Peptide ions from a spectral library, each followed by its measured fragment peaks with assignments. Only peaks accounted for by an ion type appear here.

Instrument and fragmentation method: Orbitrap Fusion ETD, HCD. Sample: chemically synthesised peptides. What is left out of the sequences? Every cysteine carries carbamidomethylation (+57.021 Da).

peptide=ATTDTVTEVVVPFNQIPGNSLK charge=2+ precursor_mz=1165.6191
269.123	2	int(PGN)
300.118	5	int(TTD-H2O)
318.130	4	int(TTD)
330.166	2	int(VTE)
347.232	1	y3
359.172	2	int(PFN)
371.152	2	b4-H2O
389.166	3	b4
429.233	5	int(VTEV)
469.242	2	int(PGNSL)
472.201	7	b5-H2O
487.231	11	int(PFNQ)
490.212	6	b5
561.292	2	a6
571.272	12	b6-H2O
589.281	9	b6
597.332	4	y6-H2O
598.320	4	y6-NH3
600.311	15	int(PFNQI)
615.345	100	y6
672.325	4	b7-H2O
690.331	2	b7
728.436	5	y7
801.365	11	b8-H2O
819.375	8	b8
900.431	14	b9-H2O
918.443	10	b9
970.521	5	y9
999.504	8	b10-H2O
1017.503	9	b10
1098.565	1	b11-H2O
1116.574	1	b11
1117.591	2	y10
1197.629	5	y11-NH3
1214.652	76	y11
1313.721	19	y12
1412.789	13	y13
1511.859	5	y14
1640.919	3	y15
1741.935	3	y16
Certainty: 99%

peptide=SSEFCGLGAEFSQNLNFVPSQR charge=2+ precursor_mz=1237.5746
120.080	1	immonium F
175.119	5	y1
218.060	1	int(CG)
277.117	1	int(EF)
286.102	4	b3-H2O
303.177	2	y2
304.112	3	b3
308.105	2	int(FC)
331.143	2	int(CGL)
365.126	2	int(FCG)
390.206	3	y3
451.180	2	b4
469.250	3	y4-H2O
470.237	5	y4-NH3
478.209	1	int(FCGL)
487.262	100	y4
586.330	14	y5
733.401	7	y6
753.326	2	a7
781.316	2	b7
820.324	2	b8-H2O
847.438	10	y7
891.359	1	b9-H2O
960.531	4	y8
1038.418	2	b10
1074.576	4	y9
1075.565	5	y9 isotope
1202.633	2	y10
1203.642	3	y10 isotope
1289.661	5	y11
1290.661	8	y11 isotope
1436.730	4	y12
1565.771	3	y13
1566.774	5	y13 isotope
1636.781	1	y14
1693.829	4	y15
Certainty: 99%

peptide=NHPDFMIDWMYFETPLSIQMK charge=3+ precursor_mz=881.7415
104.053	22	immonium M
120.081	47	immonium F
129.102	6	y1-H2O
130.086	4	y1-NH3
136.076	73	immonium Y
159.092	85	immonium W
183.149	6	int(PL-CO)
211.143	5	int(PL)
235.082	5	b2-NH3
252.108	22	b2
274.118	6	int(DW-CO)
277.118	24	int(FE)
278.154	12	y2
280.165	6	int(PLS-H2O)
283.144	21	int(YF-CO)
298.175	7	int(PLS)
302.113	6	int(DW)
311.138	12	int(YF)
329.184	6	int(SIQ)
360.156	7	int(PDF)
388.203	12	y3-H2O
389.187	14	y3-NH3
406.213	19	y3
408.735	16	y7^2
440.181	5	int(YFE)
519.296	18	y4
539.325	5	int(PLSIQ)
578.749	25	b9^2
606.327	33	y5
611.258	5	b5
719.302	15	int(PDFMID)
742.296	22	b6
816.464	100	y7
817.457	29	y7 isotope
855.382	19	b7
856.373	6	b7 isotope
917.516	55	y8
970.408	96	b8
1046.557	43	y9
1128.494	12	a9
1156.484	52	b9
1193.625	42	y10
1287.530	47	b10
1356.679	18	y11
1357.682	21	y11 isotope
1433.577	5	b11-NH3
1450.583	14	b11
Certainty: 99%